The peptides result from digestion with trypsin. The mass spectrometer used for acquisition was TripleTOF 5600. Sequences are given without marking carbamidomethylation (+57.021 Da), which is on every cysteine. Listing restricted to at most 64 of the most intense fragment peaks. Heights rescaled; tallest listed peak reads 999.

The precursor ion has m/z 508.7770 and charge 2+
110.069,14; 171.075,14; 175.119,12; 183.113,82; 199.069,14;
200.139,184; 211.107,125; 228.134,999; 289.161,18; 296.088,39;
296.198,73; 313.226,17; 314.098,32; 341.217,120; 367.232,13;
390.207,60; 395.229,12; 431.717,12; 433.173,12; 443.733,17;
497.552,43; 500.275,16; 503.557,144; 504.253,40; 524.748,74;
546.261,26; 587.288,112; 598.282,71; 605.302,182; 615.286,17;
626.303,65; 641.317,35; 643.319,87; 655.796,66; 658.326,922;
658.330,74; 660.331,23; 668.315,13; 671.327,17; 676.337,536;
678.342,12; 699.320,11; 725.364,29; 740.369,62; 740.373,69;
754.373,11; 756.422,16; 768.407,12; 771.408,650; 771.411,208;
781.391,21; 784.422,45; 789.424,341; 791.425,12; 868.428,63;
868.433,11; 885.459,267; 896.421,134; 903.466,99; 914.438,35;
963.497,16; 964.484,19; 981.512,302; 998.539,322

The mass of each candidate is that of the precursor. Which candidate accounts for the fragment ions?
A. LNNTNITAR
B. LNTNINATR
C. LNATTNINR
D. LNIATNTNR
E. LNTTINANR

Final answer: D, LNIATNTNR. Tally of matched b and y ions: 5 for A, 4 for B, 5 for C, 10 for D and 5 for E.

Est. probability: 0.99
Fragment matches:
ion	m/z
b2	228.134
y6-H2O	658.326
y6	676.337
y7	789.424
y8-H2O	885.459
y7-H2O	771.411
a2	200.139
y5	605.302
b2-NH3	211.107
b3	341.217
y5-H2O	587.288
y8	903.466
y3	390.207
y4	504.253
y2	289.161
a3	313.226
y1	175.119
b4-NH3	395.229